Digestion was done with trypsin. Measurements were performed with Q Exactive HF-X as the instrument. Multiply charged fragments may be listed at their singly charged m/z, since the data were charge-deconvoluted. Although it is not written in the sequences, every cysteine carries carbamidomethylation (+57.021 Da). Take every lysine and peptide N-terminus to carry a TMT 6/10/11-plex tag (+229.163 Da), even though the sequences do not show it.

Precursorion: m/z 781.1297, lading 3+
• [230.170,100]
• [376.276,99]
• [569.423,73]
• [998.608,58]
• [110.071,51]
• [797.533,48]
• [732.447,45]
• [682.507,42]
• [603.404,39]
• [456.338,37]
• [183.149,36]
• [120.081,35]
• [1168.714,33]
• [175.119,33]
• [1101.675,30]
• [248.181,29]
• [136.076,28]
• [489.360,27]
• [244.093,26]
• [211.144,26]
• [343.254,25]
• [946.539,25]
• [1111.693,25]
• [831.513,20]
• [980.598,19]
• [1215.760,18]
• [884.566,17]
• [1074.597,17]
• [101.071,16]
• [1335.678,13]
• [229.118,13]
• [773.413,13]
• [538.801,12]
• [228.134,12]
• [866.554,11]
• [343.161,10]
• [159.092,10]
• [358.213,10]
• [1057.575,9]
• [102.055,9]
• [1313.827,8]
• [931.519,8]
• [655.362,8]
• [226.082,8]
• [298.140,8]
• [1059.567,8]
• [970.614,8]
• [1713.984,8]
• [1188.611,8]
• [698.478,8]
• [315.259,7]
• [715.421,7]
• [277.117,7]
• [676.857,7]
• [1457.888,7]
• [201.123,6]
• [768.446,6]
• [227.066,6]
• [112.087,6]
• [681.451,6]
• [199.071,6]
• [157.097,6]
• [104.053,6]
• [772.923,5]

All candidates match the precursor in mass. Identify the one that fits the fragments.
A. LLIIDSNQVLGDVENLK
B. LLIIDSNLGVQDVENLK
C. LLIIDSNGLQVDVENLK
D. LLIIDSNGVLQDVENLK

B fits best. The number of matched b and y ions is 14 for A, 17 for B, 15 for C and 15 for D.

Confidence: firm
Fragment assignments: [(101.071, "immonium Q"), (102.055, "immonium E"), (157.097, "int. GV"), (201.123, "int. ID-28"), (228.134, "int. NL"), (229.118, "int. ID"), (230.170, "intact tag"), (244.093, "int. QD"), (315.259, "a1"), (343.161, "int. VQD"), (343.254, "b1"), (358.213, "y4-17(2+)"), (376.276, "y1"), (456.338, "b2"), (489.360, "y2"), (569.423, "b3"), (603.404, "y3"), (682.507, "b4"), (715.421, "y4-17"), (732.447, "y4"), (772.923, "y12(2+)"), (797.533, "b5"), (831.513, "y5"), (866.554, "b6-18"), (884.566, "b6"), (946.539, "y6"), (970.614, "a7"), (980.598, "b7-18"), (998.608, "b7"), (1057.575, "y7-17"), (1074.597, "y7"), (1111.693, "b8"), (1168.714, "b9")]